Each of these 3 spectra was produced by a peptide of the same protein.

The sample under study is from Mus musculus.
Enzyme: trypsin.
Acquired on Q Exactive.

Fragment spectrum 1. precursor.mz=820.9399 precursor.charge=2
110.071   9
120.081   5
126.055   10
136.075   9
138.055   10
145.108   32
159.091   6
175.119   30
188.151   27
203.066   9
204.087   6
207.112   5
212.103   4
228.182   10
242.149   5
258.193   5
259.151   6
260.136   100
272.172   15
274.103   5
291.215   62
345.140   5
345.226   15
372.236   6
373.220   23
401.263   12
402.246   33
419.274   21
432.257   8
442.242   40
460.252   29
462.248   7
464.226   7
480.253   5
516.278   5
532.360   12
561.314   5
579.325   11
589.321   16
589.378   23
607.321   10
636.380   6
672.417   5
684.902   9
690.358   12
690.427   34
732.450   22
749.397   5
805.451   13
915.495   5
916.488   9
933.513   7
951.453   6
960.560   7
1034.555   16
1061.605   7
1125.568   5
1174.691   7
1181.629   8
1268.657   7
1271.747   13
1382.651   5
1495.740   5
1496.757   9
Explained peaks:
120.081	immonium F
145.108	tag ion
242.149	int. LQ
260.136	b1
274.103	int. DTG
291.215	y1
345.140	int. TQD
345.226	a2
373.220	b2
401.263	y2-H2O
402.246	y2-NH3
419.274	y2
432.257	a3
442.242	b3-H2O
460.252	b3
532.360	y3
579.325	a4
589.378	y4
607.321	b4
672.417	y5-H2O
690.358	b5-H2O
690.427	y5
805.451	y6
915.495	y7-H2O
916.488	y7-NH3
933.513	y7
951.453	b7
1034.555	y8
1181.629	y9
1268.657	y10
Best hit: [iTRAQ4plex]-DISFTQDTGLQK[iTRAQ4plex] - 99%

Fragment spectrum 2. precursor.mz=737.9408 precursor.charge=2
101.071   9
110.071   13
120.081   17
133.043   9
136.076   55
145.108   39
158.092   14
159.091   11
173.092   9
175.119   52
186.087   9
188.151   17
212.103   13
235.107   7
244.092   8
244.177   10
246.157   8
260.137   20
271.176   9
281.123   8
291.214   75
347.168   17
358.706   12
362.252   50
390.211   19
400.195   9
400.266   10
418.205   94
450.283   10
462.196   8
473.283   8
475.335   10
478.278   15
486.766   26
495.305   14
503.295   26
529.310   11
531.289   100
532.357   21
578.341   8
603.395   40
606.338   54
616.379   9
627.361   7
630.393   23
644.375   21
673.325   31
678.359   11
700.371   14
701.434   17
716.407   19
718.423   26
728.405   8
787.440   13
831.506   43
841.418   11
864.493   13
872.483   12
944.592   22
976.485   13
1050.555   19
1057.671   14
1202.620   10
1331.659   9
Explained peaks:
145.108	tag ion
244.092	int. DAG
260.137	b1
291.214	y1
347.168	b2
362.252	y2
390.211	a3
400.195	b3-H2O
418.205	b3
475.335	y3
503.295	a4
531.289	b4
532.357	y4
603.395	y5
616.379	a5
644.375	b5
718.423	y6
831.506	y7
872.483	b7
944.592	y8
1057.671	y9
Best hit: [iTRAQ4plex]-DSALILDAGLAK[iTRAQ4plex] - 99%

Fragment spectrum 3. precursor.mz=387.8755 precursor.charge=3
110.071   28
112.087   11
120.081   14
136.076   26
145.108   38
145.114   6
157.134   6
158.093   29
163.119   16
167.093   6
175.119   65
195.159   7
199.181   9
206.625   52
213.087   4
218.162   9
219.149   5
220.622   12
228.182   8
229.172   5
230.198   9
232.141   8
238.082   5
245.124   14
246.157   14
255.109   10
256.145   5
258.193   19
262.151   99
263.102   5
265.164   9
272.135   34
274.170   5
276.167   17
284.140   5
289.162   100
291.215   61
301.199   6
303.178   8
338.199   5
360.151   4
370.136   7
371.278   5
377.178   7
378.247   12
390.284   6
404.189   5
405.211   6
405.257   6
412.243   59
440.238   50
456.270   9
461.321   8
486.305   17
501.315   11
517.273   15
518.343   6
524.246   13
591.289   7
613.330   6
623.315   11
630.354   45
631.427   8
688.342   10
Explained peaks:
110.071	immonium H
112.087	immonium R-NH3
120.081	immonium F
145.108	tag ion
158.093	y1-NH3
175.119	y1
218.162	a1
220.622	b3++
245.124	y2-NH3
246.157	b1
262.151	y2
303.178	b2
360.151	y3-NH3
377.178	y3
412.243	a3
440.238	b3
524.246	y4
623.315	y5
Best hit: [iTRAQ4plex]-TGHVVFDSR - 99%

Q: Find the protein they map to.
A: SPEM family member 3 (Spem3, A0A1B0GT45).

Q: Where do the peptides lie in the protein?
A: DISFTQDTGLQK (687-698), DSALILDAGLAK (1051-1062), TGHVVFDSR (1191-1199).

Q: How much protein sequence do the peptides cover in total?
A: 33 of 1251 residues (3%).